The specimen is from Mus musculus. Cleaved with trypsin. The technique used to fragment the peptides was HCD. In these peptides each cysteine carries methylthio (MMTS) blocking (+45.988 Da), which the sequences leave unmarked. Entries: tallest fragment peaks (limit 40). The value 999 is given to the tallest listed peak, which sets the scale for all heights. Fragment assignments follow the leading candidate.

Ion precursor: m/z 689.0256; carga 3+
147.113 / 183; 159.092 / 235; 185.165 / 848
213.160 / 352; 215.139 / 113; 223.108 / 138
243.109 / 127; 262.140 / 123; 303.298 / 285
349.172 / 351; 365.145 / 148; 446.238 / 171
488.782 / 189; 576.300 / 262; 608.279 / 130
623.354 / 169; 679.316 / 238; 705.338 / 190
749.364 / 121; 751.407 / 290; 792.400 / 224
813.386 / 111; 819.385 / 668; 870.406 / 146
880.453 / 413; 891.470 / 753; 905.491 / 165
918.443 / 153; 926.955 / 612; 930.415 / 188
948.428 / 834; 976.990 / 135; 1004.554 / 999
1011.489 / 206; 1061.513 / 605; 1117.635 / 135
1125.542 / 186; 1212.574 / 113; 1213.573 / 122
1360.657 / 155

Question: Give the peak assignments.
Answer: 147.113 [y(1) +K], 262.140 [y(2) +D], 349.172 [y(3) +S], 576.300 [y(5) +NL], 705.338 [y(6) +E], 819.385 [y(7) +N], 948.428 [y(8) +E], 1061.513 [y(9) +I], 1360.657 [y(12) +DAI], 749.364 [y(13)²⁺ +H], 926.955 [y(16)²⁺ +NQL], 213.160 [b(2) +LV], 891.470 [b(8)], 446.238 [b(8)²⁺], 1004.554 [b(9) +I], 1117.635 [b(10) +I], 930.415 [y(8)-H2O], 918.443 [y(16)-NH3²⁺], 185.165 [a(2)], 243.109 [int NQ]

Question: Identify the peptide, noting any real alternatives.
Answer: LVNQLHDAIIENENLSDK
Confidence: confident
Other candidates: none close

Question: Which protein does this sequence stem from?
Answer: Replication factor C subunit 4 (Rfc4, Q99J62), residues 306 to 323.